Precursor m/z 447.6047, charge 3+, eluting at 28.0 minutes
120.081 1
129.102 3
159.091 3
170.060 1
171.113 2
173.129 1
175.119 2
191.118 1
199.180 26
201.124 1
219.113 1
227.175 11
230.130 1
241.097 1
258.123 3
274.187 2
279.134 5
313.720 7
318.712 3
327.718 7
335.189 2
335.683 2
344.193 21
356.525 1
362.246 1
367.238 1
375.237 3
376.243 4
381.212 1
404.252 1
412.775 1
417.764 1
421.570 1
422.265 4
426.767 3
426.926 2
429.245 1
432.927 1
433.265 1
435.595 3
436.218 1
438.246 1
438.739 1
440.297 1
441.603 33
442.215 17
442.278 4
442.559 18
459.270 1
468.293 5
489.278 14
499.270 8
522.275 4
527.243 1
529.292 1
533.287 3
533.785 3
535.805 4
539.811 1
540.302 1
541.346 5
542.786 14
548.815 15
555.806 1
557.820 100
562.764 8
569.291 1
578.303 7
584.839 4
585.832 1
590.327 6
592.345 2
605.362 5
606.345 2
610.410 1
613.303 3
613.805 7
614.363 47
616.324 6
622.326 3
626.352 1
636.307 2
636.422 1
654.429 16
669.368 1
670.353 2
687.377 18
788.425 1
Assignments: y1 +R 175.119; y2 +V 274.187; y3 +T 375.237; y4 +N 489.278; y5 +T 590.327; y6 +P 687.377; y6²⁺ 344.193; y7 +T 788.425; y10²⁺ +GRL 557.820; y11²⁺ +L 614.363; b2 +LL 227.175; b4 +GR 440.297; b6 +LT 654.429; b6²⁺ 327.718; b7²⁺ +P 376.243; b8²⁺ +T 426.767; y6-H2O 669.368; y6-NH3 670.353; y6-H2O²⁺ 335.189; y6-NH3²⁺ 335.683; y10-H2O²⁺ 548.815; y11-H2O²⁺ 605.362; b6-H2O 636.422; b6-H2O²⁺ 318.712; b7-H2O²⁺ 367.238; b8-H2O²⁺ 417.764; a2 199.180; parent-H2O³⁺ 441.603; internal LG 171.113; internal TV-CO 173.129; internal TV 201.124; internal RLTP 468.293
Shortlist:
* LLGRLTPTNTVR (99%)
Modified residues: none | Monoisotopic mass: 1339.7936 Da | Precursor mass error: -1.0 ppm | Share of listed intensity explained: 66% | Bond coverage: 10 of 11 | Precursor neutral mass: 1339.792 Da | Order not fixed by the main ion series: G3-R4

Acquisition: Experimental condition: run type: standard. Fragmented using HCD. Origin: chemical peptide synthesis.